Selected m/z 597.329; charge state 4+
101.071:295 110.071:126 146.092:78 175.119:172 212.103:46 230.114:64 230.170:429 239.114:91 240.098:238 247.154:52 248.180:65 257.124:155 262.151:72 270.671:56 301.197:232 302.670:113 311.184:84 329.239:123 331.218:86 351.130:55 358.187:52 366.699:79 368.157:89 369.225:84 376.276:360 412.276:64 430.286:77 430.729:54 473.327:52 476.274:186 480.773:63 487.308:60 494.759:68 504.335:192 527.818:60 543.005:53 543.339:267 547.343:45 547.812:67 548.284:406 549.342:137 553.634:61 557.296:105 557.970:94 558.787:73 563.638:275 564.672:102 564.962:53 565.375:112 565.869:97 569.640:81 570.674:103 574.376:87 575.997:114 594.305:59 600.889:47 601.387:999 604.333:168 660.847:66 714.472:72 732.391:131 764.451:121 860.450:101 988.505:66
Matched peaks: 376.276 [y1 +K(tmt)]; 504.335 [y2 +Q]; 601.387 [y3 +P]; 301.197 [y3²⁺]; 714.472 [y4 +L]; 329.239 [b1 +(tmt)-V]; 476.274 [b2 +M(ox)]; 604.333 [b3 +Q]; 732.391 [b4 +Q]; 860.450 [b5 +Q]; 988.505 [b6 +Q]; 487.308 [y2-NH3]; 412.276 [b2-CH4SO]; 101.071 [immonium Q]; 230.170 [whole tag]
Possible identities:
1. (tmt)-VM(ox)QQQQQATQQQLPQK(tmt) (prob. 99%)
Modified residues: a TMT 6/10/11-plex tag on the N-terminus, oxidation on M2 and a TMT 6/10/11-plex tag on K16
Explained intensity: 42%
Bonds covered: 10 of 15
Source protein: Splicing factor 3A subunit 1 (Sf3a1, D3ZQM0)
Location: 116-131

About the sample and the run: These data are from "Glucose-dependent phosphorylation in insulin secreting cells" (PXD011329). Source species: Rattus norvegicus. The sample: strain: INS-1E; material: cell lysate; medium: Krebs-Ringer bicarbonate HEPES buffer; extract: TiO2 phosphopeptide-enriched; multiplexed conditions: high glucose 16.7 mM and low glucose 2.5 mM at 5, 30 and 60 min. Proteolysis was carried out with trypsin. MS used: LTQ Orbitrap Elite.